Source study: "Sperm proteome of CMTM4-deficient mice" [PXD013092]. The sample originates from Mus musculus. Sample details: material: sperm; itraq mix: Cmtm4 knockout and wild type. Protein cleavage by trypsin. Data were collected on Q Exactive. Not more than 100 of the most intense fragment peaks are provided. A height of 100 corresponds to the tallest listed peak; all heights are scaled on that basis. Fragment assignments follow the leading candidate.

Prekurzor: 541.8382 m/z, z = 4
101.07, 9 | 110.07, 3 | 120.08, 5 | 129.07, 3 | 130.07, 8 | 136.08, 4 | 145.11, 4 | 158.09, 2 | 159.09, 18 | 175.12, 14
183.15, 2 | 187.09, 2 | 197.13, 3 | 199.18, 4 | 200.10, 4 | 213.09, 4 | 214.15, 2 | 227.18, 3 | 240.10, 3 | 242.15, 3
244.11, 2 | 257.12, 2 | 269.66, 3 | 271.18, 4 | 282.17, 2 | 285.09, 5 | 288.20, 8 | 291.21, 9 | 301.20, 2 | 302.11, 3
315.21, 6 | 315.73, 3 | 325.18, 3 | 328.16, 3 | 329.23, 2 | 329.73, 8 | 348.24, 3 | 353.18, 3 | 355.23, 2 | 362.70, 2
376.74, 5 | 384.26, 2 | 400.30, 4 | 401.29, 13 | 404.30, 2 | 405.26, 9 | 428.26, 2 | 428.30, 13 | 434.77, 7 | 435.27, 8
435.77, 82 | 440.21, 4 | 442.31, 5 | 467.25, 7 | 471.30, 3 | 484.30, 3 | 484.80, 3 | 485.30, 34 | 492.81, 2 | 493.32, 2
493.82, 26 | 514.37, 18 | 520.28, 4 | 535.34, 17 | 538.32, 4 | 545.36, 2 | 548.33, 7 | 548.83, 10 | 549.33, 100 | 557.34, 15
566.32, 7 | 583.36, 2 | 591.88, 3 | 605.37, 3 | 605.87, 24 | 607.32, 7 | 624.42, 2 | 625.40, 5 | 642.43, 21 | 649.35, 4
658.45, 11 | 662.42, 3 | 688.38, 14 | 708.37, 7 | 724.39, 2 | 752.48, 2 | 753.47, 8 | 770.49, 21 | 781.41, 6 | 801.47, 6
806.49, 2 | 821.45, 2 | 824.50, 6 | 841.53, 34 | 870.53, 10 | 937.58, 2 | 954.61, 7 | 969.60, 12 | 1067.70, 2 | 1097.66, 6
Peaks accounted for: immonium Q = 101.07, tag ion = 145.11, y1-NH3 = 158.09, y1 = 175.12, internal LL-CO = 199.18, internal AQ = 200.10, internal PD = 213.09, internal QL-CO = 214.15, internal LL = 227.18, internal QL = 242.15, internal QQ = 257.12, y2-NH3 = 271.18, y2 = 288.20, internal AQQ = 328.16, b3++ = 329.73, internal QLL = 355.23, y3-NH3 = 384.26, y3 = 401.29, b5++ = 435.77, internal PDVQ = 440.21, b6++ = 485.30, y4 = 514.37, b2 = 545.36, b7++ = 549.33, b8++ = 605.87, y5-NH3 = 625.40, y5 = 642.43, b3 = 658.45, b9++ = 662.42, y6-NH3 = 753.47, y6 = 770.49, y7-NH3 = 824.50, y7 = 841.53, b5 = 870.53, y8-NH3 = 937.58, y8 = 954.61, b6 = 969.60, y9 = 1067.70, b7 = 1097.66
Peptide call: (itraq4)-K(itraq4)QLPDVQLLAQQLLLR (secure)
PTMs: an iTRAQ 4-plex tag on the N-terminus and an iTRAQ 4-plex tag on K1
Chemical formula: C93[13C]6H174N26[15N]2O25
Matched intensity: 60%
Bonds covered: 13 of 15
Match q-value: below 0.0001
Source protein: Prostaglandin G/H synthase 1 (Ptgs1, P22437)
Measured neutral mass: 2163.324 Da
Residues the ladder does not order: K1-Q2, P4-D5